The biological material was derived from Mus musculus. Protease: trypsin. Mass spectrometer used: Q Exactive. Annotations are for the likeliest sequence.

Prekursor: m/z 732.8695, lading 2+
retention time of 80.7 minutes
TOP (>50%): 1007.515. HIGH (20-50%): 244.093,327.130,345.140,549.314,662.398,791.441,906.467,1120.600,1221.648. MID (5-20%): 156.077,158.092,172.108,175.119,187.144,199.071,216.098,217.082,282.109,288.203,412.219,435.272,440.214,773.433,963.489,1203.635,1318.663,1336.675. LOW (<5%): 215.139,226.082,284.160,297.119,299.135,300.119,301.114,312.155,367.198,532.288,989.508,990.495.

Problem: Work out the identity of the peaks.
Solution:
y1 175.12
y2 288.20
y3 435.27
y4 549.31
y5 662.40
y6 791.44
y7 906.47
y8 1007.52
y9 1120.60
y10 1221.65
y11 1336.68
b2 244.09
b3 345.14
y1-NH3 158.09
y4-NH3 532.29
y6-H2O 773.43
y8-H2O 989.51
y8-NH3 990.50
y10-H2O 1203.64
y11-H2O 1318.66
b2-H2O 226.08
b3-H2O 327.13
b4-H2O 440.21
a2 216.10
int(TL-CO) 187.14
int(DT-H2O) 199.07
int(TL) 215.14
int(DT) 217.08

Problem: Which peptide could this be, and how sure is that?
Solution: [+57.0215]-ADTLTDEINFLR, probability 0.85

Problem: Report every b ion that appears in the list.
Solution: b2 and b3.

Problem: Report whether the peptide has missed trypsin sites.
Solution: It has none.